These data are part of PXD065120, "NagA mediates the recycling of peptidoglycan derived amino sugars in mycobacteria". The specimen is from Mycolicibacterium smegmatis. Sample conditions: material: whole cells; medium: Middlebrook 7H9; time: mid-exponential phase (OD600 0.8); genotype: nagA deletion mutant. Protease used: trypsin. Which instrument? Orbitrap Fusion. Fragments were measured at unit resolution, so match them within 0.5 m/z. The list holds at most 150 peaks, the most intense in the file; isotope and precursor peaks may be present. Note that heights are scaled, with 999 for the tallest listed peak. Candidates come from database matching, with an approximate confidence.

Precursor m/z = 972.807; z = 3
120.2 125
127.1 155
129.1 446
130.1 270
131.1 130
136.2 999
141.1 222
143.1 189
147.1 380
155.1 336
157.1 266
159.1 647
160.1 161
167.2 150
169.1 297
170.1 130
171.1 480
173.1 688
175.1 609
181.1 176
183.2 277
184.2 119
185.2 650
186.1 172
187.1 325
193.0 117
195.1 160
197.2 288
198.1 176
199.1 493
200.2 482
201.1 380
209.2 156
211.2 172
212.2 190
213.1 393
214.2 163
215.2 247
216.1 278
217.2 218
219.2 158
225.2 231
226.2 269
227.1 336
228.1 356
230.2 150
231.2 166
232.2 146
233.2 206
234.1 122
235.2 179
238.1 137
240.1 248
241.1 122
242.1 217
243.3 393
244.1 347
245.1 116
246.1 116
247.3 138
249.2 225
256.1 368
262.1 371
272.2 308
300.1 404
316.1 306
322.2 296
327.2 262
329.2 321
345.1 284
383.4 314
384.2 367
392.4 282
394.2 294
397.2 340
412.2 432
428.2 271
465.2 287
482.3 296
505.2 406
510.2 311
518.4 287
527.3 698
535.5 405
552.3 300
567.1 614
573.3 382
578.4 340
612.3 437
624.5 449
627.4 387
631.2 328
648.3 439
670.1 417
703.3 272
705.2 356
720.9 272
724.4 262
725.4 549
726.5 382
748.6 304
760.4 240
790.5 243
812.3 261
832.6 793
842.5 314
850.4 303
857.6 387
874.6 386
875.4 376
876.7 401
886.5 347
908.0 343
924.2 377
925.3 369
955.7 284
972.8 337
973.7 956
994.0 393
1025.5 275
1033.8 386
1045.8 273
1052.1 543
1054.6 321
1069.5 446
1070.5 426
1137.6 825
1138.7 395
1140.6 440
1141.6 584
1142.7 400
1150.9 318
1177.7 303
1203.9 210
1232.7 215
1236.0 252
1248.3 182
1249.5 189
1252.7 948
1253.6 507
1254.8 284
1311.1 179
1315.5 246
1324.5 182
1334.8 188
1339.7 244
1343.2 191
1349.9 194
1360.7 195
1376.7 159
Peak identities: 147.1 y1 +K, 262.1 y2 +D, 181.1 y3^2 +V, 505.2 y5 +SG, 1137.6 y10, 705.2 y13^2 +GVD, 832.6 y16^2 +PGT, 213.1 b2 +VL, 465.2 b4 +HD, 233.2 b4^2, 612.3 b5 +F, 725.4 b6 +I, 1069.5 b9 +TNE, 1140.6 b10 +A, 129.1 y1-H2O, 195.1 b2-H2O, 1376.7 b26-H2O^2, 185.2 a2, 322.2 a3, 120.2 imm. F, 159.1 imm. W, 1138.7 y10+i
Rank 1: VLHDFITNEALPGTGVDPDSFWSGVDK
Reliability: 99%
Share of listed intensity explained: 18% | Bonds covered: 13 of 26 | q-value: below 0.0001 | Taxon: Mycolicibacterium smegmatis | Measured neutral mass: 2915.399 Da | Order not fixed by the main ion series: V1-L2, H3-D4, T7-E9, P12-T14, G15-D17, P18-W22, S23-G24